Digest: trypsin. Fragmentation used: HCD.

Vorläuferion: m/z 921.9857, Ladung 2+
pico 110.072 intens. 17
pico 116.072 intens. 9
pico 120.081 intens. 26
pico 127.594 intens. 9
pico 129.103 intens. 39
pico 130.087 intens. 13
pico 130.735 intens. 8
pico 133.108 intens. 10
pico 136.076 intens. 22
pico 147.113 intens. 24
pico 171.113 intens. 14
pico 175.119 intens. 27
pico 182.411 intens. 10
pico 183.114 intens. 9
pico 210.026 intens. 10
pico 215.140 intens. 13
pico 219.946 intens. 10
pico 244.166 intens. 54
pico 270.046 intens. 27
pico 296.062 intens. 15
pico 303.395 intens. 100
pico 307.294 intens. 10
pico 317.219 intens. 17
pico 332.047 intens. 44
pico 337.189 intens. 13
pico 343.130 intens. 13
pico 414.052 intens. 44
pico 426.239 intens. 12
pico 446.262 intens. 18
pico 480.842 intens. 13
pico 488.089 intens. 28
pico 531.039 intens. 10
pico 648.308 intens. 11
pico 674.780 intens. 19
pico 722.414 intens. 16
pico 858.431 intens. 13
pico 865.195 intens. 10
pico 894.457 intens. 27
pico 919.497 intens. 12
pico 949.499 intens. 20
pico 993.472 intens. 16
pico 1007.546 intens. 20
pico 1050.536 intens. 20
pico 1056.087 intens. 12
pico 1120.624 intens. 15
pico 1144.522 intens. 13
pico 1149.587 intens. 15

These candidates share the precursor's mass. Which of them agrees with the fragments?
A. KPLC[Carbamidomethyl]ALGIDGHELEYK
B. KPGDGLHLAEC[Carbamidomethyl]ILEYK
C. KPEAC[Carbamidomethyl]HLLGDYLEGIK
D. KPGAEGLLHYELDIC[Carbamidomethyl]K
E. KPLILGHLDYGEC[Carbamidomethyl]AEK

Option C.

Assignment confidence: 90%
Peak annotations:
m/z 147.113: y1
m/z 317.219: y3
m/z 446.262: y4
m/z 722.414: y6
m/z 894.457: y8
m/z 1007.546: y9
m/z 1120.624: y10
m/z 426.239: b4
m/z 949.499: b8
m/z 129.103: y1-18
m/z 130.087: y1-17
m/z 337.189: b3-18
m/z 110.072: imm. H
m/z 136.076: imm. Y